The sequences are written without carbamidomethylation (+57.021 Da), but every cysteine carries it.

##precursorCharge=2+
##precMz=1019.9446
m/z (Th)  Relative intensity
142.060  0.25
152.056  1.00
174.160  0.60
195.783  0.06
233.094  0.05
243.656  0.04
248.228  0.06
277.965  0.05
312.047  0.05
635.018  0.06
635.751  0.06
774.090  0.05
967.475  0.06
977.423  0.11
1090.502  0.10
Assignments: 977.423: y8, 1090.502: y9, 233.094: b2
Ranked matches:
* TMLTEEEDISDENDELR	0.60
Measured neutral mass: 2037.875 Da

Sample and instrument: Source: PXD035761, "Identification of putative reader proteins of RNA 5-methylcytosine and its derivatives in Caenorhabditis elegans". Derived from Caenorhabditis elegans. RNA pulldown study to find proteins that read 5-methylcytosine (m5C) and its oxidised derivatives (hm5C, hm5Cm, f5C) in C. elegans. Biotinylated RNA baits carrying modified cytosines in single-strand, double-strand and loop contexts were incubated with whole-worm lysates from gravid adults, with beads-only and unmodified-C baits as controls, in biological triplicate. Experimental condition: material: whole worm lysate, RNA bait pulldown; time: gravid adult; medium: NGM plates with E. coli HB101. Proteolytic enzyme: trypsin. What were the spectra measured on? Q Exactive. These are deconvoluted peaks, so an ion of higher charge, the precursor included, can appear at its 1+ m/z.